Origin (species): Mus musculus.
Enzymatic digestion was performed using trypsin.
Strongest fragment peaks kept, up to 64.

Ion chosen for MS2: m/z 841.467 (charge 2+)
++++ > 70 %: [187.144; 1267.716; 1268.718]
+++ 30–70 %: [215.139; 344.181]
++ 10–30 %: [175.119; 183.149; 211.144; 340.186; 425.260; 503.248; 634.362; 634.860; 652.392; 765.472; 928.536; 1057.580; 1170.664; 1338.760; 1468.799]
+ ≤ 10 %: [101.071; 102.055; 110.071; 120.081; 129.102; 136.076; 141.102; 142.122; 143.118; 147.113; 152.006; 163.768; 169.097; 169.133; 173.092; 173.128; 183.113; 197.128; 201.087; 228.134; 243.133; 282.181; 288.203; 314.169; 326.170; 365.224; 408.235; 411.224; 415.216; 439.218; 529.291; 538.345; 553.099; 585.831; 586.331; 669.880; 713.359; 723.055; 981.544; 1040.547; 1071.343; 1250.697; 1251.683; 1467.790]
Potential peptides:
  TLEAPLEYINLHIR	high
Chemical formula: C77H124N20O22 | Protein match: Sucrase-isomaltase, intestinal (Mgam, A0A571BF69) | Organism: Mus musculus | Neutral mass: 1680.919 Da
Fragment annotation: 175.119 is y1, 288.203 is y2, 425.260 is y3, 538.345 is y4, 652.392 is y5, 765.472 is y6, 928.536 is y7, 1057.580 is y8, 529.291 is y8^2+, 1170.664 is y9, 585.831 is y9^2+, 1267.716 is y10, 634.362 is y10^2+, 1338.760 is y11, 669.880 is y11^2+, 1467.790 is y12, 215.139 is b2, 344.181 is b3, 415.216 is b4, 408.235 is y3-NH3, 1040.547 is y8-NH3, 1250.697 is y10-NH3, 197.128 is b2-H2O, 326.170 is b3-H2O, 187.144 is a2, 141.102 is int(AP-CO), 169.097 is int(AP), 173.092 is int(EA-CO), 183.149 is int(PL-CO), 201.087 is int(EA), 211.144 is int(PL), 228.134 is int(IN), 243.133 is int(LE), 282.181 is int(APL), 314.169 is int(LEA), 340.186 is int(PLE), 411.224 is int(LEAP), 503.248 is int(PLEY), 102.055 is Imm-E, 110.071 is Imm-H, 136.076 is Imm-Y, 586.331 is y9^2+ isotope, 634.860 is y10^2+ isotope, 1268.718 is y10 isotope